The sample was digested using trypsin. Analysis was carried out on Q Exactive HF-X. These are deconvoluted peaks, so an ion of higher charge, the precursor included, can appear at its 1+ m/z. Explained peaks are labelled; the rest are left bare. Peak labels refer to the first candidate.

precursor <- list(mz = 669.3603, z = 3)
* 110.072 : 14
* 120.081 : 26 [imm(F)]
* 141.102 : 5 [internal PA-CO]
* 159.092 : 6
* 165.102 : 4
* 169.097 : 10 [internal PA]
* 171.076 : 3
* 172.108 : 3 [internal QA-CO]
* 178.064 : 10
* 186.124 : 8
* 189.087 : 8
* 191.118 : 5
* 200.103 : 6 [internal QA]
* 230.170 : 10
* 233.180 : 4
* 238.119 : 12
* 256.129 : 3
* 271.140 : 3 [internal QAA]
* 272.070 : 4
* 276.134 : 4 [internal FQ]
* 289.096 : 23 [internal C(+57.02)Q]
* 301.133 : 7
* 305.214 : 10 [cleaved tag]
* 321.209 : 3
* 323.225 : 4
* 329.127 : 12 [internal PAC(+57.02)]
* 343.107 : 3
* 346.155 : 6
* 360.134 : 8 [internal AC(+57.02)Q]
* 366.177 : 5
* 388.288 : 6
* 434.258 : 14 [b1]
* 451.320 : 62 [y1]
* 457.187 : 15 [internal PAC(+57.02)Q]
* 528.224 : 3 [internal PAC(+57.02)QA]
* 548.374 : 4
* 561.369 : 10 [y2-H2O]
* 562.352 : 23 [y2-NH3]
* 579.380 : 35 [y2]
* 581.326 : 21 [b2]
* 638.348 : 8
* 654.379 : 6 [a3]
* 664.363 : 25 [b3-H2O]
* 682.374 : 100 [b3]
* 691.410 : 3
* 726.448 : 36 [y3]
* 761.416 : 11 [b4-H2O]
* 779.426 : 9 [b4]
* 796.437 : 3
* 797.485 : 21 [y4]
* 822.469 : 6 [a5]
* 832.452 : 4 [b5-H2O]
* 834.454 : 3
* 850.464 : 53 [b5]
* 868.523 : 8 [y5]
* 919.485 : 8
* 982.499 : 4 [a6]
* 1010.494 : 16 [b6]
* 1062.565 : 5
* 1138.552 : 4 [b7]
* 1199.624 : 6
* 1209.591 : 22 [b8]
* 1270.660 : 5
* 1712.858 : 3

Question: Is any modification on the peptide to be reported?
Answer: Yes (a TMTpro tag on the N-terminus, carbamidomethylation on C6 and a TMTpro tag on K12).

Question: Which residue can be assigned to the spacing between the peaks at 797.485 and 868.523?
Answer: A difference of 71.038 is observed; it matches alanine (A), residue mass 71.037.

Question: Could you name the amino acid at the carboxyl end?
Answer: K, lysine.

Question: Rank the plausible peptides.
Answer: (+304.21)-EFTPAC(+57.02)QAAFQK(+304.21) (firm, 99%)

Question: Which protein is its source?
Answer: Hemoglobin subunit beta-2-like (LOC103064415, A0A9F2WLS5), residues 122 to 133.

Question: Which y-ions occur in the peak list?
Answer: y1, y2, y3, y4 and y5.

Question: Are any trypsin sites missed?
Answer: Missed cleavages: none.